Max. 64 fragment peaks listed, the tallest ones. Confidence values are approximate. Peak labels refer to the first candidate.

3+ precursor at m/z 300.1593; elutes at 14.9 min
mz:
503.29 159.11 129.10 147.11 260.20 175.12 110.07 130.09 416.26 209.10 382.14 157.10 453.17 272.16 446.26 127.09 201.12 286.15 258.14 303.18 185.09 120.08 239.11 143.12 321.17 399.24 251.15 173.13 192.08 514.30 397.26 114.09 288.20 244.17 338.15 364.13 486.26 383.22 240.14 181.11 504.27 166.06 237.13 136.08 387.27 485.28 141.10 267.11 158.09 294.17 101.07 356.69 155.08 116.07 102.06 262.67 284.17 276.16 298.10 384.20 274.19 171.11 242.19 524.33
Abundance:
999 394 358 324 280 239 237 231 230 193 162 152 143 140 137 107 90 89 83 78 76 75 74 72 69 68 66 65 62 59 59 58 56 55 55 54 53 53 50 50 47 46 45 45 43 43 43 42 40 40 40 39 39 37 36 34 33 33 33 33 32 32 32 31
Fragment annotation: y1 (147.11) | y2 (260.20) | y4 (504.27) | y5²⁺ (321.17) | y6²⁺ (356.69) | b3 (258.14) | y1-H2O (129.10) | y1-NH3 (130.09) | y2-H2O (242.19) | y4-H2O (486.26) | b3-H2O (240.14) | a2 (159.11) | internal AHE (338.15) | internal HED-H2O (364.13) | internal HED (382.14) | internal AHED (453.17) | Imm-E (102.06) | Imm-H (110.07)
Peptide call: SVAHEDIK, 0.99
PTMs: none | Monoisotopic mass: 897.4556 Da | Mass error: +0.5 ppm | Bonds covered: 5 of 7 | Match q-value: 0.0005 | Protein: Tyrosine-protein phosphatase non-receptor type 23 (PTPN23, Q9H3S7) | Protein's organism: Homo sapiens

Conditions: Species in the dataset: Homo sapiens and Mus musculus. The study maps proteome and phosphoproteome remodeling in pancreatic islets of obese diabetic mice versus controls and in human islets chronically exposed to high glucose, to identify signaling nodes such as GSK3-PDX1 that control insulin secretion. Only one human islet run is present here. Recorded for this sample: material: pancreatic islets. Proteolytic enzyme: trypsin. The instrument was Q Exactive, and the fragmentation method was HCD.